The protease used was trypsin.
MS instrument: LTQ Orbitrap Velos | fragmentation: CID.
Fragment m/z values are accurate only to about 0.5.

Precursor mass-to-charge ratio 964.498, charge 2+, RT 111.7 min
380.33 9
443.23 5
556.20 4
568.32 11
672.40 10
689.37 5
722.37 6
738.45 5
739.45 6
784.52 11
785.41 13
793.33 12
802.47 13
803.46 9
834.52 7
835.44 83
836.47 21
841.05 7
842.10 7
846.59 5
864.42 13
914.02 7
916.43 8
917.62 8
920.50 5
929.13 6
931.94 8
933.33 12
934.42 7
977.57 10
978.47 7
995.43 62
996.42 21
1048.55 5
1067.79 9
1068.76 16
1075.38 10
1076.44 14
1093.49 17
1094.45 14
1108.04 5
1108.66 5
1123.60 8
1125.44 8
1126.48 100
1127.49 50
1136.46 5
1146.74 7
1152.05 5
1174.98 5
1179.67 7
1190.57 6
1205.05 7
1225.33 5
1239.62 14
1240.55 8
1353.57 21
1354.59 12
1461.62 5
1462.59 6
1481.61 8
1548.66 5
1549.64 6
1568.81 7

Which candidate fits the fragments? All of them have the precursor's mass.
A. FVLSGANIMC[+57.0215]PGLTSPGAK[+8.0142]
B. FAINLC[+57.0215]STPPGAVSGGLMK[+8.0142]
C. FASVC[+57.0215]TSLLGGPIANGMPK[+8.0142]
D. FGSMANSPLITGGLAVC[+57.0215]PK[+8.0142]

FVLSGANIMC[+57.0215]PGLTSPGAK[+8.0142], choice A.

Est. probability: 99%
Fragment ions: y11+ = 1126.48, y9+ = 835.44, y10+ = 995.43, y11+ isotope = 1127.49, y13+ = 1353.57, y10+ isotope = 996.42, y9+ isotope = 836.47, b10+ = 1093.49, b10+ isotope = 1094.45, y12+ = 1239.62, b10-NH3+ = 1076.44, b8+ = 802.47, b8-NH3+ = 785.41, b9+ = 933.33, y13+ isotope = 1354.59, y6+ = 568.32, b7-NH3+ = 672.40, b10-H2O+ = 1075.38, y4+ = 380.33, y12+ isotope = 1240.55, y15+ = 1481.61, b9-NH3+ = 916.43, y16+ = 1568.81, b9+ isotope = 934.42, b14+ isotope = 1462.59, b11+ = 1190.57, b14+ = 1461.62, b7+ = 689.37, y8+ = 738.45, b15+ = 1548.66